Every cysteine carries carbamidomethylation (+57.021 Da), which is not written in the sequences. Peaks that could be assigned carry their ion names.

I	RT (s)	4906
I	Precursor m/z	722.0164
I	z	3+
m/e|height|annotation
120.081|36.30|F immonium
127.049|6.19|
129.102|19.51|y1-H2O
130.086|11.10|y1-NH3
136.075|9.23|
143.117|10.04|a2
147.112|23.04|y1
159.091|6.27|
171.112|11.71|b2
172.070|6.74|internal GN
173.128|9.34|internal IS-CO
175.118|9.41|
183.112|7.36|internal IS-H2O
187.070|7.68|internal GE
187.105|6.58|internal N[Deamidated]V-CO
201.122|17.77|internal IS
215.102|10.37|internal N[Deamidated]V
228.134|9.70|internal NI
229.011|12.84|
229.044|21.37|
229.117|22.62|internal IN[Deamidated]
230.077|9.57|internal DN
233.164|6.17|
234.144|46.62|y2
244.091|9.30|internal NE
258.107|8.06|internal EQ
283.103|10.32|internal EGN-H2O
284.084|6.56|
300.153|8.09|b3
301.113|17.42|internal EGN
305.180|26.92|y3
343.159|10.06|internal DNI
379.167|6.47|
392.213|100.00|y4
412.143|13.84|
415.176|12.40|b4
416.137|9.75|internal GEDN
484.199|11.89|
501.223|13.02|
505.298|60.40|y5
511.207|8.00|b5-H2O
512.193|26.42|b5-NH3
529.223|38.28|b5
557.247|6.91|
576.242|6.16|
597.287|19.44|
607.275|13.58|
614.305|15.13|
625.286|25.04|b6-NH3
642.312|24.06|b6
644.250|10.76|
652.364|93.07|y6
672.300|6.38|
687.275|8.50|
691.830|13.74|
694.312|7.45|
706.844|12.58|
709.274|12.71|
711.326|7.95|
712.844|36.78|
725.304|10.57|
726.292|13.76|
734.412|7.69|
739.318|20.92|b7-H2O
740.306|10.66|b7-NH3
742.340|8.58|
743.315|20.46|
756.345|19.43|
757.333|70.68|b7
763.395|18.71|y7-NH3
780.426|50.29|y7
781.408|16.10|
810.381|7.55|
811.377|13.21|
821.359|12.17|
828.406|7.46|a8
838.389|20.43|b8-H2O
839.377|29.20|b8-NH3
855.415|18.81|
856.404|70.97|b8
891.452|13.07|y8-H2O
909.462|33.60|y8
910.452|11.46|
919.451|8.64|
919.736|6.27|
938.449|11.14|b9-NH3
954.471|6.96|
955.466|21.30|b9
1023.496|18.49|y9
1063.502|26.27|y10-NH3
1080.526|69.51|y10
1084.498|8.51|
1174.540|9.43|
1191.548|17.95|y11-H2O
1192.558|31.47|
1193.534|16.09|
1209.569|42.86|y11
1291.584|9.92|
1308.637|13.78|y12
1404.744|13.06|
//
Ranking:
- LGEDNIN[Deamidated]VVEGNEQFISASK | very high, 98%
Modified residues: deamidation on N7 | Error: -2.7 ppm | Explained intensity: 70% | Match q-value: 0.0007 | Protein's organism: Bos taurus | Measured neutral mass: 2163.027 Da | Order not shown by the fragments: L1-G2

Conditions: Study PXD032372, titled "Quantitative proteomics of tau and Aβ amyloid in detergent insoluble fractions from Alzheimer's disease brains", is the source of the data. Derived from Homo sapiens. Sample details: material: frontal cortex; clinical group: Alzheimer's disease. For digestion, trypsin was used. Instrument: Orbitrap Eclipse, HCD.